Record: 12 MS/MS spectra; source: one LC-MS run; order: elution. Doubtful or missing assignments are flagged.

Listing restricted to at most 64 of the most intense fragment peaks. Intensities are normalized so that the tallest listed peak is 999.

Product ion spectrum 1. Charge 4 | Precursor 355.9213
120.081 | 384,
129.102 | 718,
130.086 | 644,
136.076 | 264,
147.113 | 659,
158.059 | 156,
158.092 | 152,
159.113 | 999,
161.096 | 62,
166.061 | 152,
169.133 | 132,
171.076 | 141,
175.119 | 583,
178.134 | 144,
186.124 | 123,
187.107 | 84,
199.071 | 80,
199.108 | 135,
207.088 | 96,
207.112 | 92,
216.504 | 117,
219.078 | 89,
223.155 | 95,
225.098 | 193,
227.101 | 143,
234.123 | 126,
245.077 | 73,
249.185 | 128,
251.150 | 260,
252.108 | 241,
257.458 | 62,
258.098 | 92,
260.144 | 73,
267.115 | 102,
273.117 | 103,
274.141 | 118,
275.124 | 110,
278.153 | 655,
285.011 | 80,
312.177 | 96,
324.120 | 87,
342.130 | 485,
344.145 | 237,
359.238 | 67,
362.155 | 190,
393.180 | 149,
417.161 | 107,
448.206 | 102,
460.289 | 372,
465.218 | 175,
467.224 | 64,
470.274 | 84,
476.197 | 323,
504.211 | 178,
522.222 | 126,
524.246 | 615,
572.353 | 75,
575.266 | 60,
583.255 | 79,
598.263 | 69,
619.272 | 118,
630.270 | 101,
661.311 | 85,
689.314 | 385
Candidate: SHHNVGGLPEDMK [99%]
Precursor mass error: -0.3 ppm | Share of listed intensity explained: 43% | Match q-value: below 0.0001 | Order not fixed by the main ion series: S1-H2
Labelled peaks: 129.102 is y1-H2O, 147.113 is y1, 278.153 is y2, 130.086 is y1-NH3, 342.130 is int. PED, 689.314 is b7, 476.197 is b4, 344.145 is b3-H2O, 225.098 is b2, 362.155 is b3, 504.211 is y4-H2O, 393.180 is y3, 522.222 is y4, 619.272 is y5, 448.206 is a4, 207.088 is b2-H2O, 324.120 is int. PED-H2O, 661.311 is a7, 260.144 is y2-H2O, 575.266 is b5

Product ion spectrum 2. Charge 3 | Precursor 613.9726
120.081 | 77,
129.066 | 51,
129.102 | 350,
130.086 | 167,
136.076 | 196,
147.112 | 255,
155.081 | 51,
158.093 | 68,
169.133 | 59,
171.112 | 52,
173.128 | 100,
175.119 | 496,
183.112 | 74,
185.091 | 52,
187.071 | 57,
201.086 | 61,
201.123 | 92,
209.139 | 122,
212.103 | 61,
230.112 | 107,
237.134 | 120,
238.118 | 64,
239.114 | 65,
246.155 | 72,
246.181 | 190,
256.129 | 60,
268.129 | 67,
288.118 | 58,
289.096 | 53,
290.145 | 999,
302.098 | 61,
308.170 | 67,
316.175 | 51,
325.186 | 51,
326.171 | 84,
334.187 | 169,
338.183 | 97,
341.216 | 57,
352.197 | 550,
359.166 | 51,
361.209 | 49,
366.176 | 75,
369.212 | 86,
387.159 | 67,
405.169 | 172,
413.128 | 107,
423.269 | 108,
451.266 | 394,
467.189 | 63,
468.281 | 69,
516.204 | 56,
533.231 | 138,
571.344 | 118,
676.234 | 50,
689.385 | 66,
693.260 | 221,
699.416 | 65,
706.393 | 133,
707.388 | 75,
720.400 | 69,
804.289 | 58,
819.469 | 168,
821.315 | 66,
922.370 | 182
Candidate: EHGVGVKC[+57.0215]ATITPDEAR [55%] / ITHVPTGLVTQC[+57.0215]QNDR selected as M+1 [20%]
Different peptides fit this precursor.
Labelled peaks for the first candidate: 290.145 is b6²⁺, 175.119 is y1, 707.388 is b7, 246.155 is y2, 158.093 is y1-NH3, 689.385 is b7-H2O, 239.114 is a2, 212.103 is b4²⁺

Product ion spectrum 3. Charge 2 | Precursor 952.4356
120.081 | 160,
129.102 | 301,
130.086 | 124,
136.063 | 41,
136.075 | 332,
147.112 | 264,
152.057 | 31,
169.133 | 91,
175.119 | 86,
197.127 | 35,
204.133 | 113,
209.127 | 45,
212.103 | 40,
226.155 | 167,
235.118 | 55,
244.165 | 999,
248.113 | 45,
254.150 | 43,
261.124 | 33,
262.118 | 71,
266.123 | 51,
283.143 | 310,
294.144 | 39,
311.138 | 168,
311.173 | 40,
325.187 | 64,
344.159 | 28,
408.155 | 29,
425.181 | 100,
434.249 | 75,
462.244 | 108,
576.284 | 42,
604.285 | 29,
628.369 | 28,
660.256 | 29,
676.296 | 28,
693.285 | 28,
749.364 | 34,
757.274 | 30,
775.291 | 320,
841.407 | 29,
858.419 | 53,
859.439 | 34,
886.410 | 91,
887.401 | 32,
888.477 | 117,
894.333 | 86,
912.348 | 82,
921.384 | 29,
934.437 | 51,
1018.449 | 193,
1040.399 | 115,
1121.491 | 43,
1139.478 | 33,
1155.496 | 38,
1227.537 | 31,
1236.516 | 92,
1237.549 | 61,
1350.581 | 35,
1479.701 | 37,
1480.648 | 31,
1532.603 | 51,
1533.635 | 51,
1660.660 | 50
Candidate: YFNPVGAHPSGTMGEDPK [90%]
Precursor mass error: -0.2 ppm | Share of listed intensity explained: 67% | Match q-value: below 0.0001 | Order not fixed by the main ion series: Y1-F2, P4-A7, S10-T12, M13-D16
Labelled peaks: 244.165 is y2, 136.075 is Y immonium, 283.143 is a2, 129.102 is y1-H2O, 147.112 is y1, 1018.449 is y10, 311.138 is b2, 226.155 is y2-H2O, 120.081 is F immonium, 130.086 is y1-NH3, 462.244 is int. PVGAH, 425.181 is b3, 169.133 is int. PV-CO, 886.410 is b8, 262.118 is int. FN, 325.187 is int. PVGA, 235.118 is int. HP, 858.419 is a8, 266.123 is int. GAH, 254.150 is int. PVG, 311.173 is int. NPV, 212.103 is int. NP, 1155.496 is y11, 1479.701 is y15, 197.127 is int. PV, 749.364 is b7, 408.155 is b3-NH3, 921.384 is y9, 604.285 is b5-NH3, 676.296 is y6

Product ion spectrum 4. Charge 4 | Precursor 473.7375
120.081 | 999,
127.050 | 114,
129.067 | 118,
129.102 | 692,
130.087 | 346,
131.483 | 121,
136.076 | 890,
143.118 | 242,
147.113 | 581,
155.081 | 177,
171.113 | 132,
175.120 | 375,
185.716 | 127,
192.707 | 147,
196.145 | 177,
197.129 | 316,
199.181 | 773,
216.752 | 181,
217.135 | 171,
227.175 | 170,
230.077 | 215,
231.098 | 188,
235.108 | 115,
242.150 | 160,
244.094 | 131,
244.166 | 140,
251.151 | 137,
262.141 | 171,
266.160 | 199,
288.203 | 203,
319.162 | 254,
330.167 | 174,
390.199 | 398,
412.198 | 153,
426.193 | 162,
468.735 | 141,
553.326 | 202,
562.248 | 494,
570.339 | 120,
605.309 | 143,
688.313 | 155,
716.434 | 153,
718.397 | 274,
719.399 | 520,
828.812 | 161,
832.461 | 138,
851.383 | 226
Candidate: HLNEHGYIVPGLGDAGDK [90%]
Precursor mass error: -0.8 ppm | Share of listed intensity explained: 37% | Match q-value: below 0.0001 | Order not fixed by the main ion series: H1-L2, N3-G6, I8-L12, G13-D14
Labelled peaks: 136.076 is Y immonium, 129.102 is y1-H2O, 147.113 is y1, 562.248 is y6, 390.199 is y4, 130.087 is y1-NH3, 319.162 is y3, 851.383 is b7, 262.141 is y2, 426.193 is b7²⁺, 688.313 is b6, 251.151 is b2, 244.094 is int. GDA

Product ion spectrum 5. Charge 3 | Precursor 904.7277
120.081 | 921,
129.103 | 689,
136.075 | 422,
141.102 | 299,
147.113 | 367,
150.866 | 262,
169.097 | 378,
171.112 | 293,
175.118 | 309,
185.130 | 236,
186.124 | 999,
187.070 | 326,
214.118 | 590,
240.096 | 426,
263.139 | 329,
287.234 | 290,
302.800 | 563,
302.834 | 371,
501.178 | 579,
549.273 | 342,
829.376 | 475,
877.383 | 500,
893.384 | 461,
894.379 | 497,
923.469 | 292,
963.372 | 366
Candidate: NVGSFDNNDPTVGSGM[+15.9949]VGAPAC[+57.0215]GDVMK [55%] / NVGSFDNNDPTVGSGMVGAPAC[+57.0215]GDVM[+15.9949]K [5%]
These differ only in where the modification sits.
Labelled peaks for the first candidate: 186.124 is a2, 120.081 is F immonium, 129.103 is y1-H2O, 214.118 is b2, 501.178 is int. PAC[+57.0215]GD, 877.383 is y8, 147.113 is y1, 963.372 is b9, 549.273 is y5

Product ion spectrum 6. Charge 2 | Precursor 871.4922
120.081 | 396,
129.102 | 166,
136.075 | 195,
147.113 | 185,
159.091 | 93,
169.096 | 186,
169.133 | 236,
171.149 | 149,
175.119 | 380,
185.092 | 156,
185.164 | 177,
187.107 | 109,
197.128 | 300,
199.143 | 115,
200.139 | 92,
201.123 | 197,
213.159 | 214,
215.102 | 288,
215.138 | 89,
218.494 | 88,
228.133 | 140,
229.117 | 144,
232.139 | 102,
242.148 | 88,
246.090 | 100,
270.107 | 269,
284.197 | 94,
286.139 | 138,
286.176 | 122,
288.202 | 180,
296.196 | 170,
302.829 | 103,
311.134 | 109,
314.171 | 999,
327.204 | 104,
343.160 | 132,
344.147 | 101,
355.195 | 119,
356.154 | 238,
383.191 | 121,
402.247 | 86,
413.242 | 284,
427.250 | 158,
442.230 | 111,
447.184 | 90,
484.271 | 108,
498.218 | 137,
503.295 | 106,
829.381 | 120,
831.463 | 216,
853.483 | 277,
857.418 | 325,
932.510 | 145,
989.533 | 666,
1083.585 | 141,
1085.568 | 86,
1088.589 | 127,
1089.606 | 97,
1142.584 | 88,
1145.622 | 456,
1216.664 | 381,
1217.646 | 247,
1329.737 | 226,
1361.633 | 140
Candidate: VDVVIAGVGTGGTITGIGR [99%]
Precursor mass error: -2.0 ppm | Share of listed intensity explained: 41% | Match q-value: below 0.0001 | Order not fixed by the main ion series: V1-D2, G11-I14, G16-I17
Labelled peaks: 314.171 is b3, 989.533 is y11, 1145.622 is y13, 1216.664 is y14, 175.119 is y1, 215.102 is b2, 413.242 is b4, 1329.737 is y15, 831.463 is y9, 932.510 is y10, 228.133 is int. AGV, 1088.589 is y12, 286.176 is a3, 187.107 is a2, 503.295 is y5, 232.139 is y2, 284.197 is int. VIA, 242.148 is int. IAG, 402.247 is y4

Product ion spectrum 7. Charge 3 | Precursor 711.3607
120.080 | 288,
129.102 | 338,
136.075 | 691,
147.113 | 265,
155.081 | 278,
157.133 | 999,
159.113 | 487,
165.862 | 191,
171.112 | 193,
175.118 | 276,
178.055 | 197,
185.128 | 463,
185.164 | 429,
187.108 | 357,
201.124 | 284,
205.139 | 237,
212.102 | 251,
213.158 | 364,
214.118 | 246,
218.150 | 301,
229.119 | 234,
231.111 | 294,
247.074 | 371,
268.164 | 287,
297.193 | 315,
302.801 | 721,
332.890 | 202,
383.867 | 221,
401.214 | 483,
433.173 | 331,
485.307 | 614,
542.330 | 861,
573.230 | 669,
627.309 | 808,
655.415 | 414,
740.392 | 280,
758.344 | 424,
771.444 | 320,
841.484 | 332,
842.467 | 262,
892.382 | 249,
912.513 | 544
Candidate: QFENAVSVMDVAADIGPGLAK [90%]
Precursor mass error: -0.8 ppm | Share of listed intensity explained: 38% | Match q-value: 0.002 | Order not fixed by the main ion series: Q1-V11, A13-D14, P17-L19
Labelled peaks: 542.330 is y6, 573.230 is b5-NH3, 485.307 is y5, 912.513 is y10, 758.344 is b7-H2O, 655.415 is y7, 129.102 is y1-H2O, 841.484 is y9, 433.173 is int. SVMD, 218.150 is y2, 120.080 is F immonium, 268.164 is int. IGP, 201.124 is y2-NH3, 147.113 is y1, 212.102 is int. GPG

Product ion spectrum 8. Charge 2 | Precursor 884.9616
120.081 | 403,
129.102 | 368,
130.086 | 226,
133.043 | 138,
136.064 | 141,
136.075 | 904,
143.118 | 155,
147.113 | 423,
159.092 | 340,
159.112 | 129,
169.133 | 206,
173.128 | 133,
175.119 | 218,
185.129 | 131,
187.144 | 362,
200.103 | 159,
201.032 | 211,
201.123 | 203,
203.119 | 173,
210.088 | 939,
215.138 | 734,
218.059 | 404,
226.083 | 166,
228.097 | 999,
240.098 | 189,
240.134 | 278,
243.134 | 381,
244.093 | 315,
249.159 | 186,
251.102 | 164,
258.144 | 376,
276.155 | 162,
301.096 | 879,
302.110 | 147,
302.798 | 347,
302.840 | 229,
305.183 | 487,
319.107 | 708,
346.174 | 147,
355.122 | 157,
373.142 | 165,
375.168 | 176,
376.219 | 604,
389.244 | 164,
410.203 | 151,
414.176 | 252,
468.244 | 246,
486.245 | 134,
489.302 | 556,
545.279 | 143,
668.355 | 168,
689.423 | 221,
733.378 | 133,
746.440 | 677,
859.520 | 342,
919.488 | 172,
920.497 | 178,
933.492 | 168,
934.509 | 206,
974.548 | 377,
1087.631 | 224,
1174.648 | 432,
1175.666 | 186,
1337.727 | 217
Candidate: GC[+57.0215]TLYSLDIGSLLAGTK [99%]
Precursor mass error: +0.5 ppm | Share of listed intensity explained: 54% | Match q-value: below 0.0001 | Order not fixed by the main ion series: G1-C2, Y5-S6, S11-L12, G15-T16
Labelled peaks: 136.075 is Y immonium, 301.096 is b3-H2O, 215.138 is int. TL, 319.107 is b3, 746.440 is y8, 376.219 is y4, 489.302 is y5, 305.183 is y3, 147.113 is y1, 218.059 is b2, 974.548 is y10, 258.144 is int. IGS, 129.102 is y1-H2O, 187.144 is int. TL-CO, 859.520 is y9, 240.134 is int. IGS-H2O, 414.176 is b4-H2O, 130.086 is y1-NH3, 1087.631 is y11, 689.423 is y7, 1337.727 is y13, 201.123 is int. SL, 375.168 is int. C[+57.0215]TL, 251.102 is int. YS, 133.043 is C(cam) immonium, 173.128 is int. SL-CO, 185.129 is int. LA

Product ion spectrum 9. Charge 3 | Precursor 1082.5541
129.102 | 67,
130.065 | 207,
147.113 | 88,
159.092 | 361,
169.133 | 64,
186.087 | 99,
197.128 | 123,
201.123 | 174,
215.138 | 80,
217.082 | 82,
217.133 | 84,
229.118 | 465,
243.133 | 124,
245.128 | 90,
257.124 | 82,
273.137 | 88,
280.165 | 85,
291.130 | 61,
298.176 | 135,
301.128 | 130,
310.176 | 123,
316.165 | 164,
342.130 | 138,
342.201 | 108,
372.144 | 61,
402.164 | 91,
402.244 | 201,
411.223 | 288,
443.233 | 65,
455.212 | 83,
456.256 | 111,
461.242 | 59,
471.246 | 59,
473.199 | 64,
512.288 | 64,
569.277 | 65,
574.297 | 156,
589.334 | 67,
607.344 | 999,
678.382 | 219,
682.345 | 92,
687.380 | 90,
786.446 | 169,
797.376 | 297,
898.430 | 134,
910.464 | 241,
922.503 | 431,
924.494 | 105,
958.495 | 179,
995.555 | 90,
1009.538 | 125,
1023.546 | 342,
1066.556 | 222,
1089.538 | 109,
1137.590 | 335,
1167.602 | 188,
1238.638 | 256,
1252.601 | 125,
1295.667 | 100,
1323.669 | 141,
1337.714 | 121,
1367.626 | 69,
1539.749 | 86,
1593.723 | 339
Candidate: VEARPEDIINWTDGQALVATGSPFAPVTYK [99%]
Precursor mass error: +0.0 ppm | Share of listed intensity explained: 76% | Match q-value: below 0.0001 | Order not fixed by the main ion series: V1-E2, A3-R4, P5-E6, T12-D13, G14-A16, P23-F24, P26-V27
Labelled peaks: 607.344 is y5, 229.118 is b2, 922.503 is y8, 159.092 is W immonium, 1023.546 is b9, 1137.590 is b10, 797.376 is b7, 411.223 is y3, 1238.638 is y12, 910.464 is b8, 1066.556 is y10, 678.382 is y6, 1167.602 is y11, 201.123 is a2, 316.165 is int. PFA, 1323.669 is b11, 342.130 is int. PED, 298.176 is int. PVT, 898.430 is b16²⁺, 301.128 is int. NW, 1009.538 is y9, 197.128 is int. PV, 310.176 is y2, 1337.714 is y13, 456.256 is b4, 1295.667 is a11, 186.087 is int. GQ, 682.345 is b6, 402.164 is int. TDGQ, 245.128 is int. PF, 995.555 is a9, 147.113 is y1, 273.137 is int. NW-CO, 1539.749 is b13, 280.165 is int. PVT-H2O, 217.133 is int. PF-CO, 455.212 is int. PEDI, 217.082 is int. TD, 257.124 is int. GQA, 589.334 is y5-H2O, 129.102 is y1-H2O, 512.288 is int. PFAPV, 169.133 is int. PV-CO, 461.242 is int. PVTY
Likely interfering peptide: VEIETPEDYMGDVIGDLNR/2 at m/z 1083.01, with 342.201 is b3, 402.244 is y3, 471.246 is b4, 574.297 is y5, 687.380 is y6, 786.446 is y7, 958.495 is y9, 1089.538 is y10, 1252.601 is y11, 1367.626 is y12, 1593.723 is y14

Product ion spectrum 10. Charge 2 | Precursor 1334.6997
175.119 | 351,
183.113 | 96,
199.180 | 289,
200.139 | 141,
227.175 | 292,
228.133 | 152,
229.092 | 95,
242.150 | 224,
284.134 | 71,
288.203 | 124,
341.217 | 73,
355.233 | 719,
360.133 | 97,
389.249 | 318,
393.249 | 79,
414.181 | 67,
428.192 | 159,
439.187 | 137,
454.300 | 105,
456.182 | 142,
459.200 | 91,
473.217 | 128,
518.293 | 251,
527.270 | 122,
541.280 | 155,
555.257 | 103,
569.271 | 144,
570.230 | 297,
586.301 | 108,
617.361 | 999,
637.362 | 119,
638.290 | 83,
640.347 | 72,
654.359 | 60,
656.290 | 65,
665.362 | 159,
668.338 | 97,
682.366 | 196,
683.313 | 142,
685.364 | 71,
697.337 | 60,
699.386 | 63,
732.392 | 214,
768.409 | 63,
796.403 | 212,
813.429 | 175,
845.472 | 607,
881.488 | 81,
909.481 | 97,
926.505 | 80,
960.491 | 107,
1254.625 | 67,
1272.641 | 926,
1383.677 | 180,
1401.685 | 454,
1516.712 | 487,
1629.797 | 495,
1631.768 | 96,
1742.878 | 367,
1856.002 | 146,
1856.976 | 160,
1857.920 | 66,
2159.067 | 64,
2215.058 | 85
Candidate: LLQVGGNMLLLDEPTNDLDVETLR [99%]
Precursor mass error: +2.2 ppm | Share of listed intensity explained: 71% | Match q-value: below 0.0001 | Order not fixed by the main ion series: G5-M8, P14-N16
Labelled peaks: 617.361 is y5, 1272.641 is y11, 355.233 is b3, 845.472 is y7, 1629.797 is y14, 1516.712 is y13, 1401.685 is y12, 1742.878 is y15, 175.119 is y1, 389.249 is y3, 227.175 is b2, 199.180 is a2, 518.293 is y4, 242.150 is int. LQ, 732.392 is y6, 796.403 is b8-NH3, 1383.677 is y12-H2O, 813.429 is b8, 665.362 is b7-NH3, 228.133 is int. QV, 200.139 is int. QV-CO, 288.203 is y2, 960.491 is y8, 454.300 is b4, 360.133 is int. GGNM, 909.481 is b9-NH3, 229.092 is int. GGN, 926.505 is b9, 341.217 is int. LQV, 1254.625 is y11-H2O, 656.290 is int. PTNDLD

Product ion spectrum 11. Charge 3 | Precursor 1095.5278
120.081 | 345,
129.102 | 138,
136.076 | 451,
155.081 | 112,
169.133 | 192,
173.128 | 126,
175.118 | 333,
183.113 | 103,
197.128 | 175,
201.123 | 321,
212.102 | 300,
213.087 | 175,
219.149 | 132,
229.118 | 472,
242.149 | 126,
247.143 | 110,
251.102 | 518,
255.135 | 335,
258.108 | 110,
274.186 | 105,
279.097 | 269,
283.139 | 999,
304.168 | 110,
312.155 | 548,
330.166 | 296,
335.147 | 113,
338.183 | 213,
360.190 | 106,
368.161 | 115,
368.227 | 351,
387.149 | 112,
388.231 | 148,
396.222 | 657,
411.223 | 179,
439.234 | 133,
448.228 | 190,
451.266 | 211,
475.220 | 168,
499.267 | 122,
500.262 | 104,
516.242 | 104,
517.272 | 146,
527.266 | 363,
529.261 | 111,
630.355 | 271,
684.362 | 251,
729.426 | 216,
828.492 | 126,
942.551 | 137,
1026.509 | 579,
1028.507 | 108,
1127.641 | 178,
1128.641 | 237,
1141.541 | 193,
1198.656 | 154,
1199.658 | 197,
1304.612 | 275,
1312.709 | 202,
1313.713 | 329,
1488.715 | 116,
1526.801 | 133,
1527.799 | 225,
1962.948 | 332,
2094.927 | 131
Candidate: VETVFGYPGGAIMPVYDALYDGGVEHVLC[+57.0215]R [90%]
Precursor mass error: -2.0 ppm | Share of listed intensity explained: 52% | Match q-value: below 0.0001 | Order not fixed by the main ion series: V1-E2, V4-M13, P14-D17, A18-L19, G22-E25, H26-V27
Labelled peaks: 283.139 is int. PGGA, 396.222 is int. PGGAI, 1026.509 is y9, 312.155 is b3-H2O, 229.118 is b2, 136.076 is Y immonium, 527.266 is int. PGGAIM, 120.081 is F immonium, 175.118 is y1, 1962.948 is y17, 201.123 is a2, 212.102 is int. PGG, 330.166 is b3, 1304.612 is y11, 684.362 is y5, 1141.541 is y10, 448.228 is y3, 411.223 is b4-H2O, 475.220 is int. PVYD, 242.149 is int. GAI, 1488.715 is y13, 368.161 is int. FGY, 335.147 is y2, 360.190 is int. PVY

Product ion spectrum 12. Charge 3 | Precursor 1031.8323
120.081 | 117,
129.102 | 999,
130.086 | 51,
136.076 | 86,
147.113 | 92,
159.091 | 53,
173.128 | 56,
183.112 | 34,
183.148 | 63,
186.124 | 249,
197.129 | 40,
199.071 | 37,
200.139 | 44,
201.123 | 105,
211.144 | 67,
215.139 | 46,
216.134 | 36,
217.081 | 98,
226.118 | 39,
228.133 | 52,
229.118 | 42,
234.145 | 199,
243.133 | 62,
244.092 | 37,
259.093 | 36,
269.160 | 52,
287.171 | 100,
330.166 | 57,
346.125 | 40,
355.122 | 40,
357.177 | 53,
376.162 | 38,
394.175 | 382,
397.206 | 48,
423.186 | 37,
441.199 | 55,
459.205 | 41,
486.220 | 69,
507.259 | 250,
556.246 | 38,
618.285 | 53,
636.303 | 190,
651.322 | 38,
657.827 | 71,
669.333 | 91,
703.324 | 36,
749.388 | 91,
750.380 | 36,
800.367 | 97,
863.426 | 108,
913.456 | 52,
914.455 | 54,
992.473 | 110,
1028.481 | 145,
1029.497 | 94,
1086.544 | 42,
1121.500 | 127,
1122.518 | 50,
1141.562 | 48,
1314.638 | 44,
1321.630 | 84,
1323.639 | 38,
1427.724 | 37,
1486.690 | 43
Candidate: TGKPLFSSHMIDLSEESLEENIEIC[+57.0215]SK [99%]
Precursor mass error: +2.2 ppm | Share of listed intensity explained: 62% | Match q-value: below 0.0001 | Order not fixed by the main ion series: T1-K3, P4-M10, I11-D12, S14-E16, S17-L18
Labelled peaks: 129.102 is y1-H2O, 394.175 is y3, 507.259 is y4, 234.145 is y2, 636.303 is y5, 1121.500 is y9, 120.081 is F immonium, 992.473 is y8, 863.426 is y7, 287.171 is b3, 147.113 is y1, 749.388 is y6, 669.333 is int. PLFSSH, 1321.630 is y11, 657.827 is b12²⁺, 486.220 is int. LEEN, 330.166 is int. LSE, 618.285 is y5-H2O, 357.177 is int. ENI, 269.160 is b3-H2O, 130.086 is y1-NH3, 1314.638 is b12, 1086.544 is b10, 459.205 is int. LSEE, 346.125 is int. SEE, 376.162 is y3-H2O, 1427.724 is b13, 216.134 is y2-H2O

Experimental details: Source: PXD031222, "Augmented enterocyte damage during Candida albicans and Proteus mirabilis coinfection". The study's record names Candida albicans and Proteus mirabilis HI4320. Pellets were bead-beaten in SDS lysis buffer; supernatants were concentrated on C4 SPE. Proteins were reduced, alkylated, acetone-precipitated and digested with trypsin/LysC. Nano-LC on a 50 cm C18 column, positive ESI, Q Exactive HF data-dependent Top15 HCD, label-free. Recorded for this sample: strain: HI4320; medium: KBM cell culture medium; treatment: none (unconditioned medium); time: 5 h. Cleavage enzyme: trypsin. MS/MS acquired on Q Exactive HF.